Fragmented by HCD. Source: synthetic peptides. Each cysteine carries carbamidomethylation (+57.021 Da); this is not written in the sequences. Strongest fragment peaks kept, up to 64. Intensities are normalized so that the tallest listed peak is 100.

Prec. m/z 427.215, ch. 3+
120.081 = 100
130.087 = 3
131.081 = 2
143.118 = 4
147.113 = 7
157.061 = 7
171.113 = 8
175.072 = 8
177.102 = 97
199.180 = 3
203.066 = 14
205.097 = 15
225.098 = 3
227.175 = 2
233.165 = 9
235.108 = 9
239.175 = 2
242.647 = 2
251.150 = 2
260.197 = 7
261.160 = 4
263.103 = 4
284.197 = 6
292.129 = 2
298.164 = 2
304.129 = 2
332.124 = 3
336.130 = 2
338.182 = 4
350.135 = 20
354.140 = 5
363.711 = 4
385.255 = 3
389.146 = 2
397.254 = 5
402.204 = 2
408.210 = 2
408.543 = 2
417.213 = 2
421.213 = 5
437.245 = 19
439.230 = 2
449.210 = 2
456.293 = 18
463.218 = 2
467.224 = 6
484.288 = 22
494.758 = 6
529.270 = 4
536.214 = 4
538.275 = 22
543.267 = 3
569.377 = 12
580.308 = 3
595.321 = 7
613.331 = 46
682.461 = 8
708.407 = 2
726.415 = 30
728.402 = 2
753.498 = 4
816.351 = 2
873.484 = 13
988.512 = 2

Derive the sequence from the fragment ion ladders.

The precursor's neutral mass is 1278.623 Da, given m/z 427.215 and charge 3+.

We read the y series from the C-terminus, starting from water plus a proton (19.018):
y1 147.113: +128.095 = K
y2 260.197: +113.084 = L/I
y3 397.254: +137.057 = H
y4 484.288: +87.034 = S
y5 613.331: +129.043 = E
y6 726.415: +113.084 = L/I
y7 873.484: +147.069 = F
y8 988.512: +115.028 = D
From the last y ion to the whole peptide (MH+): 291.12 = a mass that would fit Q + Y

b series, reading in from the N-terminus, initial value a proton (1.007):
b2 205.097: +204.090 = a mass that would fit F + G
b3 292.129: +87.032 = S

Combined: <204.090>SDFLESHLK. These steps give only the mass of each gap. L is written for L/I.

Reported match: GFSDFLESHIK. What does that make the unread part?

GF accounts for the 204.090 gap (calc. 204.090).
Peptide mass: 1278.624 Da (calculated).

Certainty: very strong, 99%
Ion assignments:
120.08: immonium F
130.09: y1-NH3
147.11: y1
175.07: int(SD-CO)
177.10: a2
203.07: int(SD)
205.10: b2
225.10: int(SH)
233.17: int(FL-CO)
235.11: int(FS)
242.65: y4^2
251.15: int(HI)
260.20: y2
261.16: int(FL)
263.10: int(DF)
292.13: b3
298.16: y5-H2O^2
332.12: int(FSD-H2O)
336.13: int(ESH-H2O)
338.18: int(SHI)
350.14: int(FSD)
354.14: int(ESH)
363.71: y6^2
389.15: b4-H2O
397.25: y3
408.21: y10^3
408.54: y10^3 isotope
421.21: prec-H2O^3
437.25: y7^2
463.22: int(SDFL)
467.22: int(LESH)
484.29: y4
494.76: y8^2
529.27: y9-H2O^2
536.21: b5-H2O
538.28: y9^2
595.32: y5-H2O
613.33: y5
708.41: y6-H2O
726.42: y6
873.48: y7
988.51: y8